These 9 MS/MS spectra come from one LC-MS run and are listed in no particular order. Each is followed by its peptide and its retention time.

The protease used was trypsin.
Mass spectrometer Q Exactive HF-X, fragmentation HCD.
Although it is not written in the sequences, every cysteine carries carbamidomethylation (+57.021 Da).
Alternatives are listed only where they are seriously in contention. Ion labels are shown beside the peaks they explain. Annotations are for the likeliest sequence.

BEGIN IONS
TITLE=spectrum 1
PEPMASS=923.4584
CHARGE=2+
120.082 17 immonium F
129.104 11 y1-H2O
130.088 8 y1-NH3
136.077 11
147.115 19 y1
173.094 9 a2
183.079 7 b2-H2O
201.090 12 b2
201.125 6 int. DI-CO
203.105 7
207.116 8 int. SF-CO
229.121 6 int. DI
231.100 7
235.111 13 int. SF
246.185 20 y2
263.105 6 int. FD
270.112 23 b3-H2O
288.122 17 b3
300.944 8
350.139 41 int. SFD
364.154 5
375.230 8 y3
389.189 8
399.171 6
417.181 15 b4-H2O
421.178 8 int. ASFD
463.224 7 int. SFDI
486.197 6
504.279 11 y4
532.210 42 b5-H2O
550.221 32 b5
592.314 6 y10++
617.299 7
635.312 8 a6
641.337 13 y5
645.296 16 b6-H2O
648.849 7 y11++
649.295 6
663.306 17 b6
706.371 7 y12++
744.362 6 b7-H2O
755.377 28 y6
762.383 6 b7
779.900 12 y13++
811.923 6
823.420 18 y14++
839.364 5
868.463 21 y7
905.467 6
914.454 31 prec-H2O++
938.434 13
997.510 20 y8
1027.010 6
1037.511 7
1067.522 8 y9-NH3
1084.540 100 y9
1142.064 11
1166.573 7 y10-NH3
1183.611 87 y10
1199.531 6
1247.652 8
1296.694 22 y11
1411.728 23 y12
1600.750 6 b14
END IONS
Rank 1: EASFDIVSEINHEEVK
ID confidence: almost certain
Not ruled out: nothing close
Elution time: 51.2 minutes

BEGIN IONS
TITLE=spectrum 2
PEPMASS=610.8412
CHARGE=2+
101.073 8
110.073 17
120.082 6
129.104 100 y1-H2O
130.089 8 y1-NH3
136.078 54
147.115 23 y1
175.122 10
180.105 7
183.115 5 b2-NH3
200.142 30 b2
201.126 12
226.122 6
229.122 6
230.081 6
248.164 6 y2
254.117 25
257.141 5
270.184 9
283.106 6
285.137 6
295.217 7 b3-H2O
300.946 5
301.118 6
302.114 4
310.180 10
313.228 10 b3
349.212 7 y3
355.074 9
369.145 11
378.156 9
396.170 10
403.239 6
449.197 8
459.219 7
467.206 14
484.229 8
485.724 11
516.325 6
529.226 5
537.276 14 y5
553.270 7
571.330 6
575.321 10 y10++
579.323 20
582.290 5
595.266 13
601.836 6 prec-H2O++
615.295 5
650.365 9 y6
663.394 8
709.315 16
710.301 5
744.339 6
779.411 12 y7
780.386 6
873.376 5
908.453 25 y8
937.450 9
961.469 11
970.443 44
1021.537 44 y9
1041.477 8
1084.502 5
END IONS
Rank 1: AKLEEIGMTTK
ID confidence: almost certain
Not ruled out: nothing close
Elution time: 35.7 minutes

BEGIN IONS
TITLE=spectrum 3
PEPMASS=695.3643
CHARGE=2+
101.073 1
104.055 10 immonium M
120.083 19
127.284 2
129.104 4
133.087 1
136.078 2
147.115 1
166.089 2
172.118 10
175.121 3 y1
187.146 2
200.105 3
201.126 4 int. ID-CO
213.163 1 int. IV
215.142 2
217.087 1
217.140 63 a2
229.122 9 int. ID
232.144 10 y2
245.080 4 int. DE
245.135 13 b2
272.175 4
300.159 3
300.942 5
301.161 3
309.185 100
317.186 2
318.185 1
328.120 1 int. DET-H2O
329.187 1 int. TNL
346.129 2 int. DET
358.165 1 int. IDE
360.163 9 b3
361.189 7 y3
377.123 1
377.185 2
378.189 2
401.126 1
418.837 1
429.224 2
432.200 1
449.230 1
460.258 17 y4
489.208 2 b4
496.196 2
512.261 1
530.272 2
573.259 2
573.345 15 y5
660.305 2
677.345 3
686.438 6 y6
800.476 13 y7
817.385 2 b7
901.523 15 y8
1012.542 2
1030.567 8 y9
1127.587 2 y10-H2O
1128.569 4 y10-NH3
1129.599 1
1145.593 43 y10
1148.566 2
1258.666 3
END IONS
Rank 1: MIDETNLIVEGR
ID confidence: almost certain
Not ruled out: nothing close
Elution time: 47.5 minutes

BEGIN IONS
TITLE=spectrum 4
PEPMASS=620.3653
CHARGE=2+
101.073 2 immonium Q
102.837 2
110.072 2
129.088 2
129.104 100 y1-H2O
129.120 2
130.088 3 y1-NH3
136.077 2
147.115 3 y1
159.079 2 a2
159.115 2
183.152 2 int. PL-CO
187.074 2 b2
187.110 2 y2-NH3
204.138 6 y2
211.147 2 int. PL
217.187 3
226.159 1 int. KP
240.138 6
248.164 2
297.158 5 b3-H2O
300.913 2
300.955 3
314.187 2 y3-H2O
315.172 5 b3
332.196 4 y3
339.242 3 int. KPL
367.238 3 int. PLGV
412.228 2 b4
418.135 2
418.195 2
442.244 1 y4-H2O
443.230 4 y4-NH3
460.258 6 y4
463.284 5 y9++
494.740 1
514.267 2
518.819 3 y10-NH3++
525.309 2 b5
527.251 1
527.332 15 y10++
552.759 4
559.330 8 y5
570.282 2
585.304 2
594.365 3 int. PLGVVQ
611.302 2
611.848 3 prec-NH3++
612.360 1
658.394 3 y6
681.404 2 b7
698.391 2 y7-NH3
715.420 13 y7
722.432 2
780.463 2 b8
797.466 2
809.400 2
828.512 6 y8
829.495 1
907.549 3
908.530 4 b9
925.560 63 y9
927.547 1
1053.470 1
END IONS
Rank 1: GEKPLGVVQQGK
ID confidence: almost certain
Not ruled out: nothing close
Elution time: 29.4 minutes

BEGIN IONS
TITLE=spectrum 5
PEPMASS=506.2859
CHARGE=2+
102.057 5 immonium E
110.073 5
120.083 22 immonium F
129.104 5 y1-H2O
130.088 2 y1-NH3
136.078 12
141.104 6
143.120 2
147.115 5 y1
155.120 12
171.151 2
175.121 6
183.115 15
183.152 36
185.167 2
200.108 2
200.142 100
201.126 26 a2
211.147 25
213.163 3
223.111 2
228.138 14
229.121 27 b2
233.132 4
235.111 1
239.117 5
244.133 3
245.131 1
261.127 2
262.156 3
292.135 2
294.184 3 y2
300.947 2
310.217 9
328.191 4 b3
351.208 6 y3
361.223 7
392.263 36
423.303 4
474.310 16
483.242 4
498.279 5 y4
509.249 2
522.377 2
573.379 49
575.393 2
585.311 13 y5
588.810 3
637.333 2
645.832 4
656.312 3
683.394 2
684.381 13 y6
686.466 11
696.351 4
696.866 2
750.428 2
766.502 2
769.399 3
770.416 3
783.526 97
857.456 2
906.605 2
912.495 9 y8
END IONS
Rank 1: VEVVSFGFK
ID confidence: almost certain
Not ruled out: nothing close
Probably mixed in: NIPIVLVSR, 2+, precursor 505.83. Ions: y1 175.121, b2 228.138, y2 262.156, y3 361.223, y4 474.310, y5 573.379, y6 686.466
Elution time: 51.8 minutes

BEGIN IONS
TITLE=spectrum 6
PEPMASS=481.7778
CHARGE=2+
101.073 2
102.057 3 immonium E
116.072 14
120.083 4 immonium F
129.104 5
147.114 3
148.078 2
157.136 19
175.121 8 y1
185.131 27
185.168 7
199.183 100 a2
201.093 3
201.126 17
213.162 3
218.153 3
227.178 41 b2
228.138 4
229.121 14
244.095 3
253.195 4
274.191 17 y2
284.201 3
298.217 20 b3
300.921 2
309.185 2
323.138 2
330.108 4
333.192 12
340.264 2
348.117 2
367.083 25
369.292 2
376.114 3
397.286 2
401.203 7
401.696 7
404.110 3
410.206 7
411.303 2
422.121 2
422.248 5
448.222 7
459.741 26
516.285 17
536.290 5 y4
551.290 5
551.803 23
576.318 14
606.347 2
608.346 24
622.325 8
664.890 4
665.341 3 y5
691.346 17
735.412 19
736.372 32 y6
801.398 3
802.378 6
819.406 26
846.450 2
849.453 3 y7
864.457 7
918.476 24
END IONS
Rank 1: LIAEFDVR
ID confidence: almost certain
Not ruled out: nothing close
Probably mixed in: LLLAIVQDKDSAR, 3+, precursor 481.29. Ions: y3 333.192, b3 340.264, b4 411.303, y4 448.222, y5 576.318, y6 691.346, y7 819.406, y8 918.476
Elution time: 47.3 minutes

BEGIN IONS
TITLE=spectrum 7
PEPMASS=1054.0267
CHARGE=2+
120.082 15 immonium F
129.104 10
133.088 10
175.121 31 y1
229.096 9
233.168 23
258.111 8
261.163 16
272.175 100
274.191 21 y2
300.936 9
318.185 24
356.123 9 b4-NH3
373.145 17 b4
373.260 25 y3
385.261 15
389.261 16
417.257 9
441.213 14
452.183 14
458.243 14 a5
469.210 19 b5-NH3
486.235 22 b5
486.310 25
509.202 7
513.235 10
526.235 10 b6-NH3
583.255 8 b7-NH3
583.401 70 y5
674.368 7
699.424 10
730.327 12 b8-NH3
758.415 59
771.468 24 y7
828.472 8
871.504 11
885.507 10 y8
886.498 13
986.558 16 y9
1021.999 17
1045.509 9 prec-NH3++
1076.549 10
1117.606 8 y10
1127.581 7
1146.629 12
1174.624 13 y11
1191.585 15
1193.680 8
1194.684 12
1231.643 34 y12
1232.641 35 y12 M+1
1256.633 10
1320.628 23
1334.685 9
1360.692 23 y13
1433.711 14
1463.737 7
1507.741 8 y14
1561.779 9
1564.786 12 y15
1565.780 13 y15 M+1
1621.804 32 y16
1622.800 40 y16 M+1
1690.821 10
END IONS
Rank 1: GSNNLGGFEGGMTNGMPIVVR
ID confidence: almost certain
Not ruled out: nothing close
Probably mixed in: ISQDTVEGMGFAIPSNDVVK, 2+, precursor 1054.04. Ions: y7 758.415, y8 871.504, y11 1146.629, y14 1463.737
Elution time: 55.0 minutes

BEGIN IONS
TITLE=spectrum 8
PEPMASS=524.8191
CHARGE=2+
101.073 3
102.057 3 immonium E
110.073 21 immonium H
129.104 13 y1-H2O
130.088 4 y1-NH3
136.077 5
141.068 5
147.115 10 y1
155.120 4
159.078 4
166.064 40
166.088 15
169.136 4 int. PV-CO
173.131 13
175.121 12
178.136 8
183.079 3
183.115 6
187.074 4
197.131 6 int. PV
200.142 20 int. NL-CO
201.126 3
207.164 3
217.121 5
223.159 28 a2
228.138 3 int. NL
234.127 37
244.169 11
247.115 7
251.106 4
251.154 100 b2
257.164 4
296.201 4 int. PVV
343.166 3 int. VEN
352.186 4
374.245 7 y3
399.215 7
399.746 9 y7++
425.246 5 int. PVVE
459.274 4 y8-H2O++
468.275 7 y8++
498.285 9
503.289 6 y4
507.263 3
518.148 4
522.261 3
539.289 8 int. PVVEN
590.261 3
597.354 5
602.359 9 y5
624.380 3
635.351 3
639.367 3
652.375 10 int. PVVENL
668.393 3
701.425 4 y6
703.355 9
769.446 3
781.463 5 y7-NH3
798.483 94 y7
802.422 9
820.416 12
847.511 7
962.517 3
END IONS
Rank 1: LHPVVENLK
ID confidence: almost certain
Not ruled out: nothing close
Elution time: 35.0 minutes

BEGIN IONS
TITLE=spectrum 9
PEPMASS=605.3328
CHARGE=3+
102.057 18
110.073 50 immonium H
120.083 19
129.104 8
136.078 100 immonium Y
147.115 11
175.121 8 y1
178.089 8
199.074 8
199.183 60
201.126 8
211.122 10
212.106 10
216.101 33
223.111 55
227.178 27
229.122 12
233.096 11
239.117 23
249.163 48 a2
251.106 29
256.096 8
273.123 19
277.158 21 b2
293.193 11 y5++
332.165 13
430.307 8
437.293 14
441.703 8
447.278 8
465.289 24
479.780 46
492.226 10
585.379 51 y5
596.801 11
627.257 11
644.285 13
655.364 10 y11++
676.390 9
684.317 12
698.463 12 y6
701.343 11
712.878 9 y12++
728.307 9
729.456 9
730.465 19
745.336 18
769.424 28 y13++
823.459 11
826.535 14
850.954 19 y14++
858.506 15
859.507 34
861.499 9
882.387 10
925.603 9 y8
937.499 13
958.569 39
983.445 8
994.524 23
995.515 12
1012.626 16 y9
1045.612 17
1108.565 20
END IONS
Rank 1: IYLDCHSVQLPLTVR
ID confidence: almost certain
Not ruled out: nothing close
Elution time: 53.2 minutes